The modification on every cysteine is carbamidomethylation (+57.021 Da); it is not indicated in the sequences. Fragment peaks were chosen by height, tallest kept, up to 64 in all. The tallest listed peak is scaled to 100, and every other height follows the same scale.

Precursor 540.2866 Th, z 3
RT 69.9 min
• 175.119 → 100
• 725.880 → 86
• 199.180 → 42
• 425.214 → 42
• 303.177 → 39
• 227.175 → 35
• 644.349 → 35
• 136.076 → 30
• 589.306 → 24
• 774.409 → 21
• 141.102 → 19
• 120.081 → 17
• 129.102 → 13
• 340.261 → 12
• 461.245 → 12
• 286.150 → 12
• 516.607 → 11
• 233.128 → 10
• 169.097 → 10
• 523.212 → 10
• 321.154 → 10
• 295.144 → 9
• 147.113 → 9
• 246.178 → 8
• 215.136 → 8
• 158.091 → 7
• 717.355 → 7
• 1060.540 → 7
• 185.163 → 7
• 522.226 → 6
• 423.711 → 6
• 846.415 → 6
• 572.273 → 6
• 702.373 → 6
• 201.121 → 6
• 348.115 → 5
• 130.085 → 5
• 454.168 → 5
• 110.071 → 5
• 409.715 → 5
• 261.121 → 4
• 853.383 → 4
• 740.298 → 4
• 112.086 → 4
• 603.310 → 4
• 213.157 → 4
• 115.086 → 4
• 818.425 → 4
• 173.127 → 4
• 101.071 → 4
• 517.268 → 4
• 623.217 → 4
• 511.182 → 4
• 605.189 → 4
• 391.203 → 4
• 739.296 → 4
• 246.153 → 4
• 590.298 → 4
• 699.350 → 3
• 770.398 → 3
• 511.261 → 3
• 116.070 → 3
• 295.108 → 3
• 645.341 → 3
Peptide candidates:
- APYARPNFLQNTAR	99%
Mods: none; Molecular formula: C72H111N23O20; Calculated monoisotopic mass: 1617.8376 Da; Mass error: +0.2 ppm; Intensity explained: 53%; Bond coverage: 9 of 13; Protein's organism: Mus musculus; Observed mass: 1617.838 Da; Order not shown by the fragments: A4-R5, P6-N7, F8-L9, N11-T12
Identified fragments:
175.119  y1+
246.153  y2+
461.245  y4+
589.306  y5+
1060.540  y9+
644.349  y11++
725.880  y12++
774.409  y13++
516.607  y13+++
169.097  b2+
770.398  b7+
158.091  y1-NH3+
572.273  y5-NH3+
286.150  y5-H2O++
141.102  a2+
233.128  internal PY-CO
261.121  internal PY
101.071  imm(Q)
112.086  imm(R-NH3)
120.081  imm(F)
136.076  imm(Y)

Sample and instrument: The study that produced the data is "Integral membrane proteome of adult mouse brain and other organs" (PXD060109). Sample from Mus musculus. The sample: genotype: wild type; material: intestine; extract: integral membrane fraction (carbonate-extracted); time: adult. The digest was prepared with trypsin.